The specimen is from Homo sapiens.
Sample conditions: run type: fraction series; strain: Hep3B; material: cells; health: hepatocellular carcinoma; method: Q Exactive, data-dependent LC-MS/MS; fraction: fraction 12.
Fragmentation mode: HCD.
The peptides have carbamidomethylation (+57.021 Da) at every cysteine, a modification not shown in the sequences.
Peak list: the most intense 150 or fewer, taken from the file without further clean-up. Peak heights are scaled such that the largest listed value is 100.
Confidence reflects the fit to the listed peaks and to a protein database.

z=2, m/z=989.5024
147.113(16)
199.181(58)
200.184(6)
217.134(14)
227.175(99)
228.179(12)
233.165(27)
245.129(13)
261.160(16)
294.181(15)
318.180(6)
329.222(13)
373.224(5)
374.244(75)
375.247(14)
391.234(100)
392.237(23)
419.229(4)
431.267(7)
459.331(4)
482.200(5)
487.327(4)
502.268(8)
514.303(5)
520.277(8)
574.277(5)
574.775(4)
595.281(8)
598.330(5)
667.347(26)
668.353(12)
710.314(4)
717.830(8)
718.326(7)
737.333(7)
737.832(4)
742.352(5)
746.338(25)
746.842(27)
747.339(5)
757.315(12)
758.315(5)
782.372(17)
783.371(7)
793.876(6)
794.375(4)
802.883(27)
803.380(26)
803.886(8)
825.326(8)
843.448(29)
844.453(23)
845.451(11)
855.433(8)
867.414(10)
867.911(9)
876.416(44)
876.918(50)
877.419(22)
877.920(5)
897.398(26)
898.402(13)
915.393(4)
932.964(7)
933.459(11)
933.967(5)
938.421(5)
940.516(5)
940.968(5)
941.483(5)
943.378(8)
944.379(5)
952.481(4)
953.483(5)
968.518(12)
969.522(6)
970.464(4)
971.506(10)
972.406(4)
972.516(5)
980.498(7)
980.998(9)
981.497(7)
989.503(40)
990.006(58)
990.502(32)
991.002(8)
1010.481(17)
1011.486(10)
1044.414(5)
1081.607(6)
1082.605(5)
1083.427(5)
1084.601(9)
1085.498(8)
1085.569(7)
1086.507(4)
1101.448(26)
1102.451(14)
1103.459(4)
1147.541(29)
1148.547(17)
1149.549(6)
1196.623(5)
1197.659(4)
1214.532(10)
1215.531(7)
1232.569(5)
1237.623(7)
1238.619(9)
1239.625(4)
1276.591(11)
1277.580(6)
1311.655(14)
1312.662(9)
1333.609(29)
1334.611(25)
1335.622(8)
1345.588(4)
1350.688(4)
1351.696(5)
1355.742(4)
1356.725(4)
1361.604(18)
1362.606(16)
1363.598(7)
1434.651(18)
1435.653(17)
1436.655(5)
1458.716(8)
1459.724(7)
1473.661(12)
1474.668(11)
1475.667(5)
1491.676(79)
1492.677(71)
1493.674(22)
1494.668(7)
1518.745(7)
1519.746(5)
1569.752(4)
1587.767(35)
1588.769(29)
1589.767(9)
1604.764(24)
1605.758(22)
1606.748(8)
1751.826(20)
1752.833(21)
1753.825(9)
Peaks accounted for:
m/z 147.11: y1
m/z 199.18: a2
m/z 200.18: a2 iso1
m/z 217.13: PF-CO internal
m/z 227.18: b2
m/z 228.18: b2 iso1
m/z 233.17: IF-CO internal
m/z 245.13: PF internal
m/z 261.16: IF internal
m/z 294.18: y2
m/z 318.18: FIG internal
m/z 373.22: y3-H2O
m/z 374.24: b3
m/z 375.25: b3 iso1
m/z 391.23: y3
m/z 392.24: y3 iso1
m/z 419.23: FIGT internal
m/z 431.27: IFIG internal
m/z 459.33: a4
m/z 487.33: b4
m/z 502.27: y4-H2O
m/z 520.28: y4
m/z 574.28: y9++
m/z 574.78: y9++ iso1
m/z 667.35: y5
m/z 668.35: y5 iso1
m/z 717.83: y12++
m/z 718.33: y12++ iso1
m/z 737.33: y13-H2O++
m/z 737.83: y13-H2O++ iso1
m/z 746.34: y13++
m/z 746.84: y13++ iso1
m/z 747.34: y13++ iso2
m/z 782.37: y6
m/z 783.37: y6 iso1
m/z 793.88: y14-H2O++
m/z 794.38: y14-H2O++ iso1
m/z 802.88: y14++
m/z 803.38: y14++ iso1
m/z 803.89: y14++ iso2
m/z 867.41: y15-H2O++
m/z 867.91: y15-H2O++ iso1
m/z 876.42: y15++
m/z 876.92: y15++ iso1
m/z 877.42: y15++ iso2
m/z 877.92: y15++ iso3
m/z 897.40: y7
m/z 898.40: y7 iso1
m/z 932.96: y16++
m/z 933.46: y16++ iso1
m/z 933.97: y16++ iso2
m/z 968.52: b9
m/z 969.52: b9 iso1
m/z 980.50: parent-H2O++
m/z 981.00: parent-H2O++ iso1
m/z 981.50: parent-H2O++ iso2
m/z 989.50: parent++
m/z 990.01: parent++ iso1
m/z 990.50: parent++ iso2
m/z 991.00: parent++ iso3
m/z 1010.48: y8
m/z 1011.49: y8 iso1
m/z 1081.61: b10
m/z 1082.61: b10 iso1
m/z 1147.54: y9
m/z 1148.55: y9 iso1
m/z 1149.55: y9 iso2
m/z 1196.62: b11
m/z 1276.59: y10
m/z 1311.66: b12
m/z 1312.66: b12 iso1
m/z 1333.61: y11
m/z 1334.61: y11 iso1
m/z 1335.62: y11 iso2
m/z 1434.65: y12
m/z 1435.65: y12 iso1
m/z 1436.66: y12 iso2
m/z 1458.72: b13
m/z 1459.72: b13 iso1
m/z 1473.66: y13-H2O
m/z 1474.67: y13-H2O iso1
m/z 1475.67: y13-H2O iso2
m/z 1491.68: y13
m/z 1492.68: y13 iso1
m/z 1493.67: y13 iso2
m/z 1494.67: y13 iso3
m/z 1569.75: b14-H2O
m/z 1587.77: b14
m/z 1588.77: b14 iso1
m/z 1589.77: b14 iso2
m/z 1604.76: y14
m/z 1605.76: y14 iso1
m/z 1751.83: y15
m/z 1752.83: y15 iso1
m/z 1753.83: y15 iso2
Plausible peptides:
- IIFIGTGEHIDDFEPFK (near certain)
Mods: none
Precursor mass error: +0.9 ppm
Share of listed intensity explained: 80%
Backbone bonds with an ion: 16 of 16
Species: Homo sapiens
Measured neutral mass: 1976.990 Da
Residues whose order the peaks leave open: none